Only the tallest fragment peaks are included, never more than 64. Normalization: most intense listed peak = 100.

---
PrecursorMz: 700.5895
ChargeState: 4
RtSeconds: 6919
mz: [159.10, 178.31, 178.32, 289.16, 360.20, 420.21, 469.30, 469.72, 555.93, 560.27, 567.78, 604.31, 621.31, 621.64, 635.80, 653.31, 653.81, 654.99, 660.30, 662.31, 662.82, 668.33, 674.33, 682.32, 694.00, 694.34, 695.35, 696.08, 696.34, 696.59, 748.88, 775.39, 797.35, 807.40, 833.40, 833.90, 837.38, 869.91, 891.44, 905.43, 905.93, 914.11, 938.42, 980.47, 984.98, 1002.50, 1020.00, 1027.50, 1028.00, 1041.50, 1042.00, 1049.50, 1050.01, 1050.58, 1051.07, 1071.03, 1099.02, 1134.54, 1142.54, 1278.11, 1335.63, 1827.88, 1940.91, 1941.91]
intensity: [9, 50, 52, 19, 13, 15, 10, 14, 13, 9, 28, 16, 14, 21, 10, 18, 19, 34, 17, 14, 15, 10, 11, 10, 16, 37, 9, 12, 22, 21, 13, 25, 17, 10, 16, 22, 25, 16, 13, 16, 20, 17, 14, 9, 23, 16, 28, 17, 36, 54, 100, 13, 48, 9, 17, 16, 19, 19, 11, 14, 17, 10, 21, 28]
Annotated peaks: 420.21 = y4 | 837.38 = y8 | 938.42 = y9 | 469.72 = y9++ | 1134.54 = y11 | 567.78 = y11++ | 604.31 = z6 | 1002.50 = z19++ | 1071.03 = z20++ | 833.40 = b14++ | 555.93 = b14+++ | 621.31 = b16+++ | 654.99 = b17+++ | 660.30 = c5 | 797.35 = c6 | 635.80 = c10++ | 748.88 = c12++ | 1099.02 = c19++ | 1142.54 = c20++ | 1278.11 = c23++ | 1335.63 = c24++ | 696.08 = parent-H2O++++ | 696.34 = parent-NH3++++ | 621.64 = b16+++ iso1 | 696.59 = parent-NH3++++ iso1 | 833.90 = b14++ iso1
Call: MHTC[Carbamidomethyl]LHLLC[Carbamidomethyl]SLIDAPVTGC[Carbamidomethyl]SISADK (prob. 75%); else MHTC[Carbamidomethyl]LHLLC[Carbamidomethyl]SIIDAPVTGC[Carbamidomethyl]SISADK (prob. 25%)
These differ only by I and L, which have the same mass.
Neutral mass: 2798.329 Da

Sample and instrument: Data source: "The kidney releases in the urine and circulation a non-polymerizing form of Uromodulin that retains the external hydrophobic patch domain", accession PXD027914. Recorded for this sample: organism: Homo sapiens; method: Orbitrap Fusion Lumos, trypsin digest, EThcD. Proteins were proteolysed with trypsin. Fragment ions were generated by EThcD.